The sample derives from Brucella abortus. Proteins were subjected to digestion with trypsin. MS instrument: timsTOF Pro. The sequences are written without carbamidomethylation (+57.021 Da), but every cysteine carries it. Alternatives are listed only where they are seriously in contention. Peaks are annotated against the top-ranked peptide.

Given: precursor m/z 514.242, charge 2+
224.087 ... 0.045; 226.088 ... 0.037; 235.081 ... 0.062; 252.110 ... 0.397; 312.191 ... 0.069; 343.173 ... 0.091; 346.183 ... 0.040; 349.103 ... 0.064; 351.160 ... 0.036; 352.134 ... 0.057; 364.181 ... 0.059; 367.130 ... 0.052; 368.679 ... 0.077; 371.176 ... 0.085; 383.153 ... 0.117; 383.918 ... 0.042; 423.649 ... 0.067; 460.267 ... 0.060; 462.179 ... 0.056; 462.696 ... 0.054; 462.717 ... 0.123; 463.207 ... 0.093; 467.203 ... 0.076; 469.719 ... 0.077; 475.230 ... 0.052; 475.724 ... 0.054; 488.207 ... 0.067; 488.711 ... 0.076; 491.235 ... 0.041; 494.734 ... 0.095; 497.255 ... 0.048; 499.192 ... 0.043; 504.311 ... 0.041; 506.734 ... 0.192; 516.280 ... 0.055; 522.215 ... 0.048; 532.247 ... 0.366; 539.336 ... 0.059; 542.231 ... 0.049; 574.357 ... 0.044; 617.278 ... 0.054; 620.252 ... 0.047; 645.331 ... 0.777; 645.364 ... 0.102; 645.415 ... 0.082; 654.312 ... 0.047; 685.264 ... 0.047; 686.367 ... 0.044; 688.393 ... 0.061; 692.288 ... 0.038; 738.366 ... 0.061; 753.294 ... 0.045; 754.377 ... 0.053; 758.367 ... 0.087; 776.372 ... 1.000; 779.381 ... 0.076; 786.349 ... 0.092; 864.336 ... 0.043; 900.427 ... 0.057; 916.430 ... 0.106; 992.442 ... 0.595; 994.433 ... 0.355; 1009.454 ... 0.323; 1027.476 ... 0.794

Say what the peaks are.
* 776.372 = y7+
* 1027.476 = p+
* 645.331 = y6+
* 252.110 = b2+
* 532.247 = y5+
* 383.153 = b3+
* 758.367 = y7-H2O+
* 235.081 = b2-NH3+
* 475.230 = y4+
* 346.183 = y3+

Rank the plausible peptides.
NHMLGENGR (confidence 0.99)

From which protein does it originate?
Aconitate hydratase (acnA, Q57FS8), residues 730 to 738.

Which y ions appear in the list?
y3, y4, y5, y6 and y7.

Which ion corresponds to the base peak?
m/z 776.372 is assigned as y7+, that is, the last 7 residues (MLGENGR), charge 1+.